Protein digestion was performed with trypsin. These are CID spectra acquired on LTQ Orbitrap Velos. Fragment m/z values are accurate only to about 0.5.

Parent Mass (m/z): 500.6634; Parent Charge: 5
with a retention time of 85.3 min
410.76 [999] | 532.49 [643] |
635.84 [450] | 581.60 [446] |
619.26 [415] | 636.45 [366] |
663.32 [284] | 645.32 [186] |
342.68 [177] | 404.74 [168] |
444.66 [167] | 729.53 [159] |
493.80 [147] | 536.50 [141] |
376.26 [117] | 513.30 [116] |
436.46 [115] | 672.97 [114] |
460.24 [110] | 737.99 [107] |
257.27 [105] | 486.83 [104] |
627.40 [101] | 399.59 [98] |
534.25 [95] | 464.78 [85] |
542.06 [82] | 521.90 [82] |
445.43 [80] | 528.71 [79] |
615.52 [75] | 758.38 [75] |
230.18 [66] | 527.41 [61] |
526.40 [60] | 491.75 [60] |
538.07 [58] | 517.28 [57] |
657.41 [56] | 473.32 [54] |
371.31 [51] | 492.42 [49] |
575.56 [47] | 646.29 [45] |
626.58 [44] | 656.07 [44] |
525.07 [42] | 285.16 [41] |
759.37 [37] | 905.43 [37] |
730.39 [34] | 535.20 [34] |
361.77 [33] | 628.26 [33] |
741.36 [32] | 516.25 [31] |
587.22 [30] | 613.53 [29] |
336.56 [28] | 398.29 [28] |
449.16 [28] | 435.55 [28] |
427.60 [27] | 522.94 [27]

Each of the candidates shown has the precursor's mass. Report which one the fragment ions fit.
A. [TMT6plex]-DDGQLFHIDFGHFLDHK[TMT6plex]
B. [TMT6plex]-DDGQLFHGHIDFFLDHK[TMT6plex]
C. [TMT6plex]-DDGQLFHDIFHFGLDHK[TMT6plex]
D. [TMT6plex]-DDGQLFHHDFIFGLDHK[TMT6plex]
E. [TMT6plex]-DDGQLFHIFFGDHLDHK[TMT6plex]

A - [TMT6plex]-DDGQLFHIDFGHFLDHK[TMT6plex]. Match counts for b and y ions: 30 for A, 22 for B, 26 for C, 21 for D and 22 for E.

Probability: 0.99
Matched peaks:
257.27	y2^2+
376.26	y1
410.76	y8^3+
460.24	b2
486.83	y10^3+
513.30	y2
517.28	b3
521.90	b7^2+
532.49	y11^3+
542.06	y7^2+
581.60	y12^3+
615.52	y8^2+
619.26	y13^3+
635.84	b9^2+
645.32	b4
646.29	b4 isotope
663.32	b15^3+
672.97	y9^2+
737.99	b11^2+
758.38	b5
759.37	b5 isotope
905.43	b6